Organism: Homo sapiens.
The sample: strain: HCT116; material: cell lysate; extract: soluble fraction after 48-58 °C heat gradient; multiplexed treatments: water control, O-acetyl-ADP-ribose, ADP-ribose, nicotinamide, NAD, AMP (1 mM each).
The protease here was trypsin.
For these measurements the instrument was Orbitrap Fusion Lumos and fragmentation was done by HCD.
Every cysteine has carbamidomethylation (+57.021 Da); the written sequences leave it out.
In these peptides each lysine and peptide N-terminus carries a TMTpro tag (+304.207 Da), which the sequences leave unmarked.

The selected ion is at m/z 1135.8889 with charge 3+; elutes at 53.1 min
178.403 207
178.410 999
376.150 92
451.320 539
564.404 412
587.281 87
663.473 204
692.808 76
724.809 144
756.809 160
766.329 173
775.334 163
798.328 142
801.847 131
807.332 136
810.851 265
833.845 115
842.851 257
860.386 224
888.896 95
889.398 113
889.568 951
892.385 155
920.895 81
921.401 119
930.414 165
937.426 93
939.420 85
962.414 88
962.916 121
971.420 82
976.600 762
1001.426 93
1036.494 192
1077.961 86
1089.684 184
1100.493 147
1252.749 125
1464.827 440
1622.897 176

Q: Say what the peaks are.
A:
451.320: y1 +K
564.404: y2 +L
663.473: y3 +V
889.568: y5 +PE
976.600: y6 +S
1089.684: y7 +I
1252.749: y8 +Y
1464.827: y10 +PD
1622.897: y12 +GT
1001.426: b6
1100.493: b7 +V
756.809: b10^2+ +HCD
807.332: b11^2+ +T
842.851: b12^2+ +A
892.385: b13^2+ +V
920.895: b14^2+ +G
971.420: b15^2+ +T
937.426: b6-CH4SO
1036.494: b7-CH4SO
798.328: b11-H2O^2+
833.845: b12-H2O^2+
962.414: b15-H2O^2+
376.150: PDY internal
921.401: b14^2+ 13C
962.916: b15-H2O^2+ 13C

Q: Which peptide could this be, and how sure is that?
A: M[Oxidation]DETGM[Oxidation]VHCDTAVGTPDYISPEVLK, 99%